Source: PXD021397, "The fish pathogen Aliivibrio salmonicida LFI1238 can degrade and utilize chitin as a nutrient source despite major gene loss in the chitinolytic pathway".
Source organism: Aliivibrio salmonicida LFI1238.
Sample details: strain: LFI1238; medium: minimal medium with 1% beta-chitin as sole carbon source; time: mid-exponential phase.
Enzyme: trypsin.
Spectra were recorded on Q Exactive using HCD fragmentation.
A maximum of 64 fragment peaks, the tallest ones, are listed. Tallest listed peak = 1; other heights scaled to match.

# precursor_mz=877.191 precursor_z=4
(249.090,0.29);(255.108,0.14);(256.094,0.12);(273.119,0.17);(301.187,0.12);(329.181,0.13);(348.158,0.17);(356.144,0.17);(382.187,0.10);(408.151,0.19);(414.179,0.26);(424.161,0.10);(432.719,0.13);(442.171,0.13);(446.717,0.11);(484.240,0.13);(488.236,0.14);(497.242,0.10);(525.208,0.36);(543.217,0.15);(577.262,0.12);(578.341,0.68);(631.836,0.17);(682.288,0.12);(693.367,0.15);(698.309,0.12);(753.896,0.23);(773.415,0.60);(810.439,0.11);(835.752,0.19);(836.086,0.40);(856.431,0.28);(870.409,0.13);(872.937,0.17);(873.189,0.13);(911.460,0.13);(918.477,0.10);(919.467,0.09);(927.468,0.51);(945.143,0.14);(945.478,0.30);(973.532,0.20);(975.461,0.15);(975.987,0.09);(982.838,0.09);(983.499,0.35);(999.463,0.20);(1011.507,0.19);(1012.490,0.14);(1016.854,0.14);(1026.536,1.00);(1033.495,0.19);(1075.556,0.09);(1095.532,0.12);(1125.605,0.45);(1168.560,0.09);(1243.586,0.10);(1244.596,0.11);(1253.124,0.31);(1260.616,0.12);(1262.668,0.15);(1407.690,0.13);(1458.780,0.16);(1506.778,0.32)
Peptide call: QGSWTLTGGLPEEKADSELPFHVVAYDFGAKR
Conf.: very strong, 99%
Next best: nothing close
Molecular formula: C159H237N41O49
Share of listed intensity explained: 62%
Cleavages seen: 18 of 31
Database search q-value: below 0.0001
Source protein: Carbamoyl phosphate synthase small chain (carA, B6ENC9)
Residues: 177-208
Taxon: Aliivibrio salmonicida
Measured neutral mass: 3504.735 Da
Annotation: 578.341 y5, 693.367 y6, 856.431 y7, 927.468 y8, 1026.536 y9, 1125.605 y10, 1262.668 y11, 631.836 y11^2, 1506.778 y13, 753.896 y13^2, 810.439 y14^2, 918.477 y16^2, 975.987 y17^2, 1011.507 y18^2, 1075.556 y19^2, 1253.124 y22^2, 835.752 y22^3, 911.460 y25^3, 945.143 y26^3, 982.838 y27^3, 273.119 b3, 255.108 b3-18, 256.094 b3-17, 442.171 b4-17, 543.217 b5-17, 870.409 b9-18, 983.499 b10-18, 872.937 precursor-17^4, 329.181 int EKA, 356.144 int PEE, 382.187 int PFH, 484.240 int PEEK, 836.086 y22^3 M+1, 873.189 precursor-17^4 M+1, 945.478 y26^3 M+1
Another precursor seems to contribute: TM(+15.99)VFNINTLQWDEK (2+), giving 249.090 b2, 348.158 b3, 577.262 y4, 1033.495 y8, 1260.616 y10, 1407.690 y11